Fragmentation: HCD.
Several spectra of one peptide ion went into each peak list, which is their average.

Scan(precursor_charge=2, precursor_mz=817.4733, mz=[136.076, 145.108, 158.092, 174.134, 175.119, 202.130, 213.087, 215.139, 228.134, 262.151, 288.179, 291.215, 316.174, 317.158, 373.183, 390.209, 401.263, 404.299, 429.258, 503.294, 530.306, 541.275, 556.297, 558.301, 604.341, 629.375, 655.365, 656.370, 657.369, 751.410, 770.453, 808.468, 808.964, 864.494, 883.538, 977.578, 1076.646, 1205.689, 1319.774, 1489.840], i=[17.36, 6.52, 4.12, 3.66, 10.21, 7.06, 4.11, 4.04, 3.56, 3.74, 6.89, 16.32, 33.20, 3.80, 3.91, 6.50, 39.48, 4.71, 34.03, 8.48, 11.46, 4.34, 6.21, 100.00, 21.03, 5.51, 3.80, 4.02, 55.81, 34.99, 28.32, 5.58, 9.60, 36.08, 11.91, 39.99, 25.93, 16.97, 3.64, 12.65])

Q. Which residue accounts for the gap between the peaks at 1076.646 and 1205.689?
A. Peak-to-peak difference 129.043; matches glutamate (E), residue mass 129.043.

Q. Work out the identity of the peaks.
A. cleaved tag at 145.108, y_1-NH3 at 158.092, a_1 at 174.134, y_1 at 175.119, b_1 at 202.130, int(TI) at 215.139, int(NL) at 228.134, y_2 at 262.151, a_2 at 288.179, b_2 at 316.174, y_3-NH3 at 373.183, y_3 at 390.209, a_3 at 401.263, b_3 at 429.258, y_4 at 503.294, a_4 at 530.306, b_4-NH3 at 541.275, b_4 at 558.301, y_5 at 604.341, a_5 at 629.375, b_5 at 657.369, y_6 at 751.410, b_6 at 770.453, prec-H2O²⁺ at 808.468, prec-NH3²⁺ at 808.964, y_7 at 864.494, b_7 at 883.538, y_8 at 977.578, y_9 at 1076.646, y_10 at 1205.689

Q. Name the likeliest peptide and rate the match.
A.
1. (itraq4)-GNLEVLLFTIQSR, 99%

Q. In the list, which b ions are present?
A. b1, b2, b3, b4, b5, b6 and b7.

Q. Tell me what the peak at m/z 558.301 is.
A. The ion at m/z 558.301 is b_4, corresponding to the first 4 residues (GNLE), charge 1+.

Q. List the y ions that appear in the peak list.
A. y1, y2, y3, y4, y5, y6, y7, y8, y9 and y10.